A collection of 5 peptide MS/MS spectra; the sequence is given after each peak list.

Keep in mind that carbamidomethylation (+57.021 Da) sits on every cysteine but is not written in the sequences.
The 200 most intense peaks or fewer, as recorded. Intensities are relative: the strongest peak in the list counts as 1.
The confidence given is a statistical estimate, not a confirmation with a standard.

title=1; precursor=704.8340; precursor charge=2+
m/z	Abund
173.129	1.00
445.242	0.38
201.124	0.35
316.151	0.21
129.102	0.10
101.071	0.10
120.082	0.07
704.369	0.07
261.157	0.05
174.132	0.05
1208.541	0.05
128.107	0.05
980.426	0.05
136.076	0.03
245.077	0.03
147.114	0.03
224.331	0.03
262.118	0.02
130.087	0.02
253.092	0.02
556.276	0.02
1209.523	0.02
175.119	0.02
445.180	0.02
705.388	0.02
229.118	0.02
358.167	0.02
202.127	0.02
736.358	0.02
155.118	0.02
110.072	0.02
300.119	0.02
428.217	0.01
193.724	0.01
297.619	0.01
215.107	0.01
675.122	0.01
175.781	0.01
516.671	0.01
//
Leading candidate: TVDIDEYQPSNK
Confidence: confident
Molecular formula: C60H93N15O24; Error: +1.2 ppm; Matched intensity: 84%; Stretches of unproven order: T1-V2, D5-E6, Y7-Q8, P9-S10
Fragment ions: immonium Q = 101.071; y1-H2O = 129.102; y1-NH3 = 130.087; immonium Y = 136.076; y1 = 147.114; a2 = 173.129; a2 isotope = 174.132; b2 = 201.124; b2 isotope = 202.127; int(DI) = 229.118; int(DE) = 245.077; y2 = 261.157; b3 = 316.151; y4-NH3 = 428.217; y4 = 445.242; y5-NH3 = 556.276; y6 = 736.358; y8 = 980.426; y10 = 1208.541

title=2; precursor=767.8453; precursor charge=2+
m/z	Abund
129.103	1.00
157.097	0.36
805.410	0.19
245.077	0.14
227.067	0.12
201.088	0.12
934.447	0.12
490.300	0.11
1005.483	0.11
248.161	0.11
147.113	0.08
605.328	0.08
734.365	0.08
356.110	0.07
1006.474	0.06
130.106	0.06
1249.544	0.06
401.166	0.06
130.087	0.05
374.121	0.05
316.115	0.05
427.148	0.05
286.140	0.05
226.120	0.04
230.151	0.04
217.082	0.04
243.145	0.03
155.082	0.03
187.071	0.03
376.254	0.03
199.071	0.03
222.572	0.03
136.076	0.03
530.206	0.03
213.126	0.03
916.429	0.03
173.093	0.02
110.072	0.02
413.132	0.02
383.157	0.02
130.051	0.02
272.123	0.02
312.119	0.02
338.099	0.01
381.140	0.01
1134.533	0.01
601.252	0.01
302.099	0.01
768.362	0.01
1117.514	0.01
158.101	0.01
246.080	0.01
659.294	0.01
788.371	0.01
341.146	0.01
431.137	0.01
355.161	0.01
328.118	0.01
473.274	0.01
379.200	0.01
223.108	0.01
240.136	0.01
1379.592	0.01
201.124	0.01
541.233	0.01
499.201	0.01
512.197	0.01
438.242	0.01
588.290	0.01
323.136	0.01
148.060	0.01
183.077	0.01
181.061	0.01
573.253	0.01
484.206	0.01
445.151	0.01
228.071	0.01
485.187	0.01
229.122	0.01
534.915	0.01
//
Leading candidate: GVEDEAEAEDNKTK
Confidence: confident
Molecular formula: C61H99N17O29; Error: -2.2 ppm; Matched intensity: 83%; Stretches of unproven order: G1-V2
Fragment ions: a2 = 129.103; y1-NH3 = 130.087; a2 isotope = 130.106; y1 = 147.113; b2 = 157.097; b2 isotope = 158.101; int(EA-CO) = 173.093; int(EA-H2O) = 183.077; int(EA) = 201.088; int(ED-CO) = 217.082; int(ED-H2O) = 227.067; int(ED-H2O) isotope = 228.071; y2-H2O = 230.151; int(NK) = 243.145; int(ED) = 245.077; int(ED) isotope = 246.080; y2 = 248.161; int(AEA) = 272.123; b3 = 286.140; int(DEA) = 316.115; int(EDE-H2O) = 356.110; int(EDE) = 374.121; y3 = 376.254; b4-H2O = 383.157; b4 = 401.166; y4-NH3 = 473.274; y4 = 490.300; b5-H2O = 512.197; b5 = 530.206; a6 = 573.253; y5-NH3 = 588.290; b6 = 601.252; y5 = 605.328; y6 = 734.365; y7-NH3 = 788.371; y7 = 805.410; y8-H2O = 916.429; y8 = 934.447; y9 = 1005.483; y10-NH3 = 1117.514; y10 = 1134.533; y11 = 1249.544

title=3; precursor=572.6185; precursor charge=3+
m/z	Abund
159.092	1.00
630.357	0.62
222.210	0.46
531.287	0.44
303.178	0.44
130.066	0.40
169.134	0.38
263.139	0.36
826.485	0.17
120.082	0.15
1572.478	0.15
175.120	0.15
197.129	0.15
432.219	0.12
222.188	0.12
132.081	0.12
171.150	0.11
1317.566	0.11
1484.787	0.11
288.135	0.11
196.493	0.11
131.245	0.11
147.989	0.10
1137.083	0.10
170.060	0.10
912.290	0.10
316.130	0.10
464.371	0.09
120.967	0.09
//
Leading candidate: ASWTWEEPVVVEQR
Confidence: probable
Molecular formula: C78H114N20O24; Error: +1.3 ppm; Matched intensity: 56%; Stretches of unproven order: A1-E7, P8-V9
Fragment ions: immonium W = 159.092; int(PV-CO) = 169.134; y1 = 175.120; int(PV) = 197.129; int(WT) = 288.135; y2 = 303.178; int(WE) = 316.130; y3 = 432.219; y4 = 531.287; y5 = 630.357; y7 = 826.485

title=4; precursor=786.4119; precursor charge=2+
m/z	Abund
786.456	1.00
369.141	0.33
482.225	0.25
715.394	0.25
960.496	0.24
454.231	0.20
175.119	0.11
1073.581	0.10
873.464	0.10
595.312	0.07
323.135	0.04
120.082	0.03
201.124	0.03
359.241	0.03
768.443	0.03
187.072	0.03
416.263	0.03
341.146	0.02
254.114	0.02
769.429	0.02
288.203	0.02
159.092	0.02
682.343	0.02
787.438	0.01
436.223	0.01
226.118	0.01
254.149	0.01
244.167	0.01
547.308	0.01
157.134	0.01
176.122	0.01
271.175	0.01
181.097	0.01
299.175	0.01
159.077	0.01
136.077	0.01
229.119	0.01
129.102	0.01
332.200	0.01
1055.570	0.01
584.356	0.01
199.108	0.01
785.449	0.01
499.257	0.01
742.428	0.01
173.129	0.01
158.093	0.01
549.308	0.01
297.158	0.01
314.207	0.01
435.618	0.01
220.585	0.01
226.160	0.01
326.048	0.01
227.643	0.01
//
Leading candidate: QAADILSSAPAMQIR
Confidence: confident
Molecular formula: C66H114N20O22S; Error: -2.8 ppm; Matched intensity: 52%; Stretches of unproven order: Q1-I5, S8-A9, P10-A11
Fragment ions: y1-NH3 = 158.093; int(SA) = 159.077; int(LS-CO) = 173.129; y1 = 175.119; y1 isotope = 176.122; int(AD) = 187.072; int(LS) = 201.124; int(DI) = 229.119; b3-NH3 = 254.114; y2-NH3 = 271.175; y2 = 288.203; int(ILS) = 314.207; b4-NH3 = 369.141; y3 = 416.263; b5-NH3 = 482.225; b5 = 499.257; y4 = 547.308; b6-NH3 = 595.312; b7-NH3 = 682.343; y6 = 715.394; y8 = 873.464; y9 = 960.496; y10-H2O = 1055.570; y10 = 1073.581

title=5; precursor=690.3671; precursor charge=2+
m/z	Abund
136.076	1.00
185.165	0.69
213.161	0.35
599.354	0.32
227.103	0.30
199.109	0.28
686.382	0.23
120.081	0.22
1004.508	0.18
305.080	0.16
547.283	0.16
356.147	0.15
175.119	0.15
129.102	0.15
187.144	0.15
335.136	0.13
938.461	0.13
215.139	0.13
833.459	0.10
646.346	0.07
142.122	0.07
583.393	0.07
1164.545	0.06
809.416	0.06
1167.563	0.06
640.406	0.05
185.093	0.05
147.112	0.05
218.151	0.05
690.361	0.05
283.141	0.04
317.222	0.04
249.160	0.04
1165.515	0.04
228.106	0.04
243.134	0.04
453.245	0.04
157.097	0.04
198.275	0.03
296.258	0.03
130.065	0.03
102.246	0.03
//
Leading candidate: VLYGNFSPGGAVAK
Confidence: confident
Molecular formula: C64H98N16O18; Error: -3.5 ppm; Matched intensity: 64%; Stretches of unproven order: V1-L2, G4-N5, P8-A11
Fragment ions: immonium F = 120.081; y1-H2O = 129.102; immonium Y = 136.076; y1 = 147.112; int(SP-CO) = 157.097; int(SP) = 185.093; a2 = 185.165; b2 = 213.161; y2 = 218.151; int(PGGA) = 283.141; y3 = 317.222; int(YGN) = 335.136; int(PGGAVA) = 453.245; b5 = 547.283; y7 = 599.354; y8 = 686.382; y9 = 833.459; y11 = 1004.508; y12 = 1167.563

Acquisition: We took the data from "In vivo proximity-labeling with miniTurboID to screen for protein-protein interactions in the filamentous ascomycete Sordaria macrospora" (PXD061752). The analysed material came from Sordaria macrospora. Enzyme used for proteolysis: trypsin. The instrument was Q Exactive HF. Charge deconvolution was applied to those fragments whose charge was readable.